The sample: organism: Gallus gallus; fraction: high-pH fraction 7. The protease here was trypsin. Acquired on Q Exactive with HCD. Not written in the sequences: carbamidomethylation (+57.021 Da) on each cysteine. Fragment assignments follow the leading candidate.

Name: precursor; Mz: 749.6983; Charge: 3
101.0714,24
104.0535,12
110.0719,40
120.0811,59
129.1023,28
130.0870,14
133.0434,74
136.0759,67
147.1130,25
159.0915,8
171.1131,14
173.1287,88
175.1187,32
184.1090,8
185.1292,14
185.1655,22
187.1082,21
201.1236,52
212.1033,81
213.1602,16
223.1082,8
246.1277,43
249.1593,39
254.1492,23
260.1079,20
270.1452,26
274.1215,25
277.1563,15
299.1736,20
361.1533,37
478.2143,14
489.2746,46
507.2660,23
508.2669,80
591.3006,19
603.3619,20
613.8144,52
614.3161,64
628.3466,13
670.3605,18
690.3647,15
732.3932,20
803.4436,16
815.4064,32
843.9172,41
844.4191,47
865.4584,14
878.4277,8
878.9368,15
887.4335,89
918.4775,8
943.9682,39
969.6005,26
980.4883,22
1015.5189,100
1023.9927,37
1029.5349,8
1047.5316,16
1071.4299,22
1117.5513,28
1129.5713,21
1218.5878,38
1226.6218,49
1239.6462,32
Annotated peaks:
y1 175.1187
y7 865.4584
y8 980.4883
y9 1117.5513
y10 1218.5878
y14++ 815.4064
y15++ 843.9172
y16++ 887.4335
y17++ 943.9682
y18++ 1023.9927
b2 201.1236
b3 361.1533
y16-H2O++ 878.4277
a2 173.1287
Q immonium 101.0714
H immonium 110.0719
F immonium 120.0811
C(cam) immonium 133.0434
y15++ isotope 844.4191
y16-H2O++ isotope 878.9368
Best match: SLCLSGPNSITHDFTNISQR (prob. 99%)
Formula: C94H151N29O33S; Precursor mass error: -0.8 ppm; Backbone bonds with an ion: 10 of 19; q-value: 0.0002; Protein: Peroxisomal ATPase PEX1 (PEX1, A0A8V0XEE6); Residues: 1156-1175; Observed mass: 2246.073 Da; Cleavage: one end was not made by the enzyme; Residues whose order the peaks leave open: S1-L2, P7-I10, F14-Q19